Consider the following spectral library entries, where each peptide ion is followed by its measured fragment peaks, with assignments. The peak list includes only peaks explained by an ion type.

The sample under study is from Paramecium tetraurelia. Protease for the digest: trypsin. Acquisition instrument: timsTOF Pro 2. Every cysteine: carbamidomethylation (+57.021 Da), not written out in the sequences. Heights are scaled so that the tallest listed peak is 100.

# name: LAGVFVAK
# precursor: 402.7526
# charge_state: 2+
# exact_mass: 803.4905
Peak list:
(72.081, 13)(imm. V) (84.081, 11)(imm. K-NH3) (86.097, 100)(imm. L/I) (120.081, 15)(imm. F) (129.102, 15)(y1-H2O)
(130.086, 2)(y1-NH3) (147.112, 6)(y1) (157.133, 26)(a2) (185.128, 7)(b2) (218.149, 4)(y2)
(304.165, 17)(internal GVF) (317.218, 4)(y3) (464.281, 4)(y4) (620.375, 20)(y6) (691.409, 8)(y7)
END
Estimated confidence: 99%